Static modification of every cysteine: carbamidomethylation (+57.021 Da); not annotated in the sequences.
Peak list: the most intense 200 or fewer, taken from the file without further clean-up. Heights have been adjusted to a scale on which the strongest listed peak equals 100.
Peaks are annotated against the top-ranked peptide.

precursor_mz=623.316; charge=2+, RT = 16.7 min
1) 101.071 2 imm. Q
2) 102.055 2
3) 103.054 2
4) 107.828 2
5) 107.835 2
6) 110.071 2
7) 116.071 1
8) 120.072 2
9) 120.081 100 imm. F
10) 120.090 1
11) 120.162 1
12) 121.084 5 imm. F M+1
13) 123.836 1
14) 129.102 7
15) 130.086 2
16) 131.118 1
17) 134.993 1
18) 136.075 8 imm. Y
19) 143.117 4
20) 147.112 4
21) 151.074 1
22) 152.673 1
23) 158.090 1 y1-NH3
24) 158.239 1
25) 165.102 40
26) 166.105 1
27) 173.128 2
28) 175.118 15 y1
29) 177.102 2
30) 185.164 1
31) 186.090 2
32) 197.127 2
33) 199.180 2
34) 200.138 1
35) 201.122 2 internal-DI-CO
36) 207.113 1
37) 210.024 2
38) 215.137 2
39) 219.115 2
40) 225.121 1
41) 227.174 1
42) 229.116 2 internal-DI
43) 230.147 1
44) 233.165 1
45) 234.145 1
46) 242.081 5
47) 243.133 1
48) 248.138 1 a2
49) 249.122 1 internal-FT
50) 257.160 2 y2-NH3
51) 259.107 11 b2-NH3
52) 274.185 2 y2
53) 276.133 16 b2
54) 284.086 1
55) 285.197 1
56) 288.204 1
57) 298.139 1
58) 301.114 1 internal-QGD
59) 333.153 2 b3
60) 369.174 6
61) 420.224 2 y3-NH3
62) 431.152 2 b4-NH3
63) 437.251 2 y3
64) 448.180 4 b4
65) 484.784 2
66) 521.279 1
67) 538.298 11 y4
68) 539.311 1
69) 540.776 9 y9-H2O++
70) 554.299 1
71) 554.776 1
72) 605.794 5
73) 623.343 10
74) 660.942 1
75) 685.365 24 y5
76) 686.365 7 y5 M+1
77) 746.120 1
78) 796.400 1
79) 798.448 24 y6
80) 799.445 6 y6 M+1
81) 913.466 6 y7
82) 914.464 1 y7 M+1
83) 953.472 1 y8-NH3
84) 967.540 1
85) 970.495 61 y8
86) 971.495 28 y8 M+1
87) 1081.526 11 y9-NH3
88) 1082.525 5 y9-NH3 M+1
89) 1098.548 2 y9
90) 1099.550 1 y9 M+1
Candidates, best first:
1. FQGDIFTYVR - confident, 99%
Modified residues: none
Intensity explained: 72%
Bonds covered: 9 of 9
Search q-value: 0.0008
Order not shown by the fragments: none

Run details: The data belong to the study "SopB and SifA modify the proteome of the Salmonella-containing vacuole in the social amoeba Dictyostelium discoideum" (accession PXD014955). Species in the dataset: Dictyostelium discoideum and Salmonella enterica subsp. enterica serovar Typhimurium str. 14028S. The study asks how the Salmonella Typhimurium effectors SopB and SifA remodel the Salmonella-containing vacuole in the amoeba Dictyostelium discoideum. Fractions enriched in the vacuoles were isolated from amoebae infected with wild-type, sopB or sifA bacteria and analysed by gel-fractionated shotgun proteomics. Recorded for this sample: fraction: gel slice 5. The protease used was trypsin. Instrument and fragmentation method: Q Exactive, HCD.